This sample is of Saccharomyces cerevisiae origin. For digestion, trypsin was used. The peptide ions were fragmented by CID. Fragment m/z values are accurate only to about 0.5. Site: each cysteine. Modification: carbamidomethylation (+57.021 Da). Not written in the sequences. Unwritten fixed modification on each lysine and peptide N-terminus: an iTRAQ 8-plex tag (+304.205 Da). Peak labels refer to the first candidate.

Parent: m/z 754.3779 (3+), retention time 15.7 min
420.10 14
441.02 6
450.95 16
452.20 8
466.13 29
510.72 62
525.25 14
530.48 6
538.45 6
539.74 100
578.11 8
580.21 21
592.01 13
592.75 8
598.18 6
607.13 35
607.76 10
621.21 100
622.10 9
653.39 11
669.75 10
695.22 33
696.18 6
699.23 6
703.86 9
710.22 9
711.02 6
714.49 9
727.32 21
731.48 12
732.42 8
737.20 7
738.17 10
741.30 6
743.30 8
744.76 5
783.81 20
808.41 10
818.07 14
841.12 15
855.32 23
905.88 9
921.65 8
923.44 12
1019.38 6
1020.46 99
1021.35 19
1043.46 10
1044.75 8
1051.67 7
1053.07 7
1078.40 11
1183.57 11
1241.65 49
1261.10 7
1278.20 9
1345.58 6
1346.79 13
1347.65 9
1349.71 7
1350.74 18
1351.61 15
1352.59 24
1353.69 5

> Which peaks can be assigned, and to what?
y2 +EK (580.21), y3 +D (695.22), y4 +I (808.41), y5 +D (923.44), y6 +P (1020.46), y6^2+ (510.72), y7 +Y (1183.57), y7^2+ (592.01), y13^2+ (921.65), b1 +D (420.10), b6^2+ (466.13), b7 +F (1078.40), b7^2+ (539.74), b8 +Y (1241.65), b8^2+ (621.21), b9^2+ +P (669.75), b10^2+ +D (727.32), b11^2+ +I (783.81), b12^2+ +D (841.12), b13^2+ +E (905.88), y3 iso1 (696.18), y6 iso1 (1021.35)

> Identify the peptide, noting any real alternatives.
{"DSHSAEFYPDIDEK": 0.99}

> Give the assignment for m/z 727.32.
The peak at m/z 727.32 belongs to b10^2+, i.e. the first 10 residues (DSHSAEFYPD), charge 2+.

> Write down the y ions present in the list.
y2, y3, y4, y5, y6, y7 and y13.

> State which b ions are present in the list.
b1, b6, b7, b8, b9, b10, b11, b12 and b13.